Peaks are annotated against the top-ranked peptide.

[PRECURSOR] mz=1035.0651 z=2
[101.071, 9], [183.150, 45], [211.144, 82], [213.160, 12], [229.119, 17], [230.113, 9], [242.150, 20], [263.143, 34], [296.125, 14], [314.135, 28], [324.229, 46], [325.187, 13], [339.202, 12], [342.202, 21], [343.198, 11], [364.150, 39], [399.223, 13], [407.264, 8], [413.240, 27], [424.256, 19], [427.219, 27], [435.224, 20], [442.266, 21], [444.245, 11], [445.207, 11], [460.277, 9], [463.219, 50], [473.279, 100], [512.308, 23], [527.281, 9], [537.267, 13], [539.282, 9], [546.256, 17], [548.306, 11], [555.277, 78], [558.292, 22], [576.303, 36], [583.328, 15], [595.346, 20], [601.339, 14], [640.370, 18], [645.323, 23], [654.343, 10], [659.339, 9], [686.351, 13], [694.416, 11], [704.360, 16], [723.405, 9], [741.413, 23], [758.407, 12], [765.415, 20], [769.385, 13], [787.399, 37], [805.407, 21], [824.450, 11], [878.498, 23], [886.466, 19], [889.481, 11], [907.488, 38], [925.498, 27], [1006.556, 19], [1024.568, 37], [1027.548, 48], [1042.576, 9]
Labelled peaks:
* 101.071 = imm(Q)
* 213.160 = b2+
* 263.143 = y2+
* 296.125 = internal PSE-H2O
* 314.135 = internal PSE
* 324.229 = internal PLL
* 339.202 = internal IQP
* 342.202 = b3+
* 399.223 = internal TTVP
* 413.240 = b4+
* 427.219 = internal PSEI
* 473.279 = y4+
* 512.308 = b5+
* 555.277 = internal PSEIQ
* 601.339 = y5+
* 640.370 = b6+
* 723.405 = b7-H2O+
* 741.413 = b7+
* 824.450 = b8-H2O+
* 925.498 = b9-H2O+
* 1024.568 = b10-H2O+
* 1027.548 = y9+
* 1042.576 = b10+
Interpretation: VLEAVQTTTVPSEIQPLLM
Confidence: 99%
Also possible: none in contention
Mods: none | Calculated mass: 2068.1126 Da | Matched intensity: 43% | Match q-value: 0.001 | Protein match: Aminopeptidase N-like (LOC116293747, A0A6P8HWU7) | Measured neutral mass: 2068.116 Da | Order not shown by the fragments: V1-L2, T8-V10, P11-I14, P16-L17, L18-M19

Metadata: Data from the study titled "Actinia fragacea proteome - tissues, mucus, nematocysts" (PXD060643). The origin of the sample is Actinia fragacea. Sample conditions: extract: SDT buffer protein extract, trypsin digest. Cleavage enzyme: trypsin. The fragmentation method was HCD, and the measurements were made on Q Exactive HF.